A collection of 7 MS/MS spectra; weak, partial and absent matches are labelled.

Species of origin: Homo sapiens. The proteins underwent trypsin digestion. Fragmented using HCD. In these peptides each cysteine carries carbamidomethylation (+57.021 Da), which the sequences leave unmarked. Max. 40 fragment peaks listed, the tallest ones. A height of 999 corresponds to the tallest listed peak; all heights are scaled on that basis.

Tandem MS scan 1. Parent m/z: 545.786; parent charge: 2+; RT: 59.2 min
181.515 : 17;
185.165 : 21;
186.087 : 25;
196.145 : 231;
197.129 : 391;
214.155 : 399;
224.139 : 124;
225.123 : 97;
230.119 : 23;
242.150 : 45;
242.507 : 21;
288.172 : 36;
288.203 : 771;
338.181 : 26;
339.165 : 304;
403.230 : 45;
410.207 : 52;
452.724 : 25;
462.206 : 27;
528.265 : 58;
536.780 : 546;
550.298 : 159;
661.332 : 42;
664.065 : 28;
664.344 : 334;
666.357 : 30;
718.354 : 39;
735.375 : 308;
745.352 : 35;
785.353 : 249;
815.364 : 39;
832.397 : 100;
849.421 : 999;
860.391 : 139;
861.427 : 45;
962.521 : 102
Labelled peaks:
- 186.087: int(NA)
- 214.155: a2
- 224.139: b2-H2O
- 225.123: b2-NH3
- 242.150: b2
- 288.203: y2
- 338.181: b3-H2O
- 339.165: b3-NH3
- 403.230: y3
- 410.207: b4-NH3
- 536.780: precursor-H2O++
- 550.298: y4
- 664.344: y5
- 718.354: y6-NH3
- 735.375: y6
- 785.353: b7-H2O
- 832.397: y7-NH3
- 849.421: y7
Proposed peptide: QINANFDLR
Est. probability: 99%

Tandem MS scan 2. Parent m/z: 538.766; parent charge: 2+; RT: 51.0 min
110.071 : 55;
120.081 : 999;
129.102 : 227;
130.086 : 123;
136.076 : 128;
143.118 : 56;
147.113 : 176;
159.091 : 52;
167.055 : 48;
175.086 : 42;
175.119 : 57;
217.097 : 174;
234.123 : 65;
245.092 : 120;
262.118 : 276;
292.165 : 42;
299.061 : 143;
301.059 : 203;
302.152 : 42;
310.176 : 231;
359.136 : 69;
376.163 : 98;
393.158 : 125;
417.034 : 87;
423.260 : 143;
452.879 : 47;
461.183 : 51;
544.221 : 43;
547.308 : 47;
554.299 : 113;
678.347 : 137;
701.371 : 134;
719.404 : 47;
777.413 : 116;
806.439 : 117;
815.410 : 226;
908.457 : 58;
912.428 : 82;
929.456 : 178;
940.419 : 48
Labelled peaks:
- 120.081: immonium F
- 129.102: y1-H2O
- 130.086: y1-NH3
- 136.076: immonium Y
- 147.113: y1
- 234.123: a2
- 245.092: b2-NH3
- 262.118: b2
- 292.165: y2-H2O
- 310.176: y2
- 359.136: b3-NH3
- 376.163: b3
- 393.158: int(NFM)
- 423.260: y3
- 554.299: y4
- 701.371: y5
- 815.410: y6
- 912.428: y7-NH3
- 929.456: y7
Proposed peptide: FNNFMLYK
Est. probability: 99%

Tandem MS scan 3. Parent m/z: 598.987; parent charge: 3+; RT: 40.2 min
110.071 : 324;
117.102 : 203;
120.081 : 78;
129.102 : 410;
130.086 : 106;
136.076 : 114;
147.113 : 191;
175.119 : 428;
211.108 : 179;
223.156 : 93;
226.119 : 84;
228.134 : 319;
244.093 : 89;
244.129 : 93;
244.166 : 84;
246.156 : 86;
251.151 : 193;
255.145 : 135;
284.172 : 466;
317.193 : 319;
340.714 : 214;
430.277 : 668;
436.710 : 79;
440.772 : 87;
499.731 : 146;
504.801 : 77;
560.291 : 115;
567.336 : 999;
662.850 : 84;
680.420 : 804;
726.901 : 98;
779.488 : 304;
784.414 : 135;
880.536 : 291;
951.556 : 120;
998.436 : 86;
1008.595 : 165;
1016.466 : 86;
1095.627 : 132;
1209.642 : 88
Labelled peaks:
- 110.071: immonium H
- 175.119: y1
- 211.108: b2-NH3
- 223.156: int(LH-CO)
- 228.134: b2
- 244.093: int(QD)
- 244.129: int(DK)
- 246.156: y2
- 251.151: int(LH)
- 284.172: y5++
- 317.193: y3
- 340.714: y6++
- 430.277: y4
- 440.772: y8++
- 499.731: b10-H2O++
- 504.801: y10++
- 567.336: y5
- 662.850: y13++
- 680.420: y6
- 726.901: y14++
- 779.488: y7
- 784.414: y15++
- 880.536: y8
- 1008.595: y10
- 1016.466: b10
- 1095.627: y11
Proposed peptide: VQDKDNSGATVLHLAAR
Est. probability: 99%

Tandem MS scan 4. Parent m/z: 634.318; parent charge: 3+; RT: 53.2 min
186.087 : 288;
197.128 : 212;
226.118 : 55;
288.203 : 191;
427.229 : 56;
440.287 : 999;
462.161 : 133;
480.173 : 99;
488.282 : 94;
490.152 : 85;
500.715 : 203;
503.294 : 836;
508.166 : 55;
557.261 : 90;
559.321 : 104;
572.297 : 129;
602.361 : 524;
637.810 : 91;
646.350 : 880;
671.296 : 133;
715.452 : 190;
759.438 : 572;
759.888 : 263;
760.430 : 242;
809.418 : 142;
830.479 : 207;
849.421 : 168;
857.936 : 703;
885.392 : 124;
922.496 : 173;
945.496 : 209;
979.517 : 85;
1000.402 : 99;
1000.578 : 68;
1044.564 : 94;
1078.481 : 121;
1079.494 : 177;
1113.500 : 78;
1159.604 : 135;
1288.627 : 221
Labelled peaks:
- 186.087: b2
- 226.118: int(QP)
- 288.203: y2
- 427.229: int(PSNK)
- 503.294: y4
- 602.361: y5
- 671.296: int(PSNKED)
- 715.452: y6
- 809.418: y14++
- 830.479: y7
- 849.421: y15-NH3++
- 857.936: y15++
- 945.496: y8
- 1044.564: y9
- 1159.604: y10
- 1288.627: y11
Proposed peptide: GQPSNKEDVDDLVSQLR picked at isotope +1
Est. probability: 85%

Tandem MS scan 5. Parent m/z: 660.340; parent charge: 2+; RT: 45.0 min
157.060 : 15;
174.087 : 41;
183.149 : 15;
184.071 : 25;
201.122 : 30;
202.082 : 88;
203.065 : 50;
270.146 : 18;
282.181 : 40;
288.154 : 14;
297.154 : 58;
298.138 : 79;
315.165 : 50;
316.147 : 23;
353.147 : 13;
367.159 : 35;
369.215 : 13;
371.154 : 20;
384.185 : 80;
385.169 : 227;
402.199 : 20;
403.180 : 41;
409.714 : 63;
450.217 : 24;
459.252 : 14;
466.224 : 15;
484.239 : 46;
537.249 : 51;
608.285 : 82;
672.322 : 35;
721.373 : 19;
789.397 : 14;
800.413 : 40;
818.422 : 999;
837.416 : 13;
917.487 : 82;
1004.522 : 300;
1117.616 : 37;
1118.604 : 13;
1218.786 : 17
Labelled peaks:
- 174.087: a2
- 184.071: b2-H2O
- 201.122: int(SI)
- 202.082: b2
- 203.065: int(SD)
- 270.146: int(SIS-H2O)
- 282.181: int(PIA)
- 288.154: int(SIS)
- 297.154: b3-H2O
- 298.138: b3-NH3
- 315.165: b3
- 384.185: b4-H2O
- 385.169: b4-NH3
- 402.199: b4
- 409.714: y8++
- 450.217: y4
- 459.252: y9++
- 484.239: b5-NH3
- 537.249: y5
- 608.285: y6
- 721.373: y7
- 800.413: y8-H2O
- 818.422: y8
- 917.487: y9
- 1004.522: y10
- 1117.616: y11
Proposed peptide: NSISVPIASTSDK picked at isotope +1
Est. probability: 55%
Other contenders: N[+0.9840]SISVPIASTSDK (prob. 35%)
The 1 Da shift has two readings: isotope or deamidation.

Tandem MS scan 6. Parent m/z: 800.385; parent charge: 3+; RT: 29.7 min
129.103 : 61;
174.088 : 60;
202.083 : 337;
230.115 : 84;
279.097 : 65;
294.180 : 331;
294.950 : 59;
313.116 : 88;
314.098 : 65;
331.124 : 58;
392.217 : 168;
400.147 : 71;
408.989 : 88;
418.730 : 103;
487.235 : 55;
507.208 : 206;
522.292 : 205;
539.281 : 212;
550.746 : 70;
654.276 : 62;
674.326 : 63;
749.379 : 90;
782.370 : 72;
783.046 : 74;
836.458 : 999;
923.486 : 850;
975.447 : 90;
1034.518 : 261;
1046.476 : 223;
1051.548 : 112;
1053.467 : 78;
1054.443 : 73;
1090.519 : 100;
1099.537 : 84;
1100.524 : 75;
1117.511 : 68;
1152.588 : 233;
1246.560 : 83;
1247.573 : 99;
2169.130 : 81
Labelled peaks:
- 129.103: y1-H2O
- 174.088: a2
- 202.083: b2
- 230.115: int(TQ)
- 313.116: b3-H2O
- 314.098: b3-NH3
- 331.124: b3
- 392.217: y4
- 400.147: b4-H2O
- 418.730: y8++
- 539.281: y5
- 550.746: b11-NH3++
- 836.458: y8
- 923.486: y9
- 975.447: b9
- 1034.518: y20++
- 1046.476: b10
- 1051.548: y10
- 1090.519: y21-NH3++
- 1117.511: b11
- 1152.588: y11
- 1246.560: b12
- 1247.573: b12 iso1
Proposed peptide: NSESESNKVAAETQSPSLFGSTK picked at isotope +1
Est. probability: 90%

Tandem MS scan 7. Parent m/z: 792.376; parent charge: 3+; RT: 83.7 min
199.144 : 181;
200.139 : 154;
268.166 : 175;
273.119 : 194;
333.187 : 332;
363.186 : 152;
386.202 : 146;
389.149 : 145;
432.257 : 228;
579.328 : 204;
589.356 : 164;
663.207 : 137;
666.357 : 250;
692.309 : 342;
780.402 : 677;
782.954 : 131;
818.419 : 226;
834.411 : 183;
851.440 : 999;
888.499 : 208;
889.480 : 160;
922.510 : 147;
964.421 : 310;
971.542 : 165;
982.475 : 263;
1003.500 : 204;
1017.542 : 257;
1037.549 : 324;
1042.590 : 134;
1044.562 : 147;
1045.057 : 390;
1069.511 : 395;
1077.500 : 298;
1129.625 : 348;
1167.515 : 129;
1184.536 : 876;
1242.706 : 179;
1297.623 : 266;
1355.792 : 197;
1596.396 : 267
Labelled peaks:
- 273.119: int(SGQ)
- 333.187: y3
- 386.202: int(SGQL)
- 389.149: b3
- 432.257: y4
- 579.328: y5
- 666.357: y6
- 692.309: b6
- 780.402: y7
- 834.411: y8-NH3
- 851.440: y8
- 964.421: b9
- 982.475: y9
- 1069.511: y10
- 1077.500: b10
- 1167.515: y11-NH3
- 1184.536: y11
- 1297.623: y12
Proposed peptide: LCDFGVSGQLIDSMANSFVGTR picked at isotope +1
Est. probability: 90%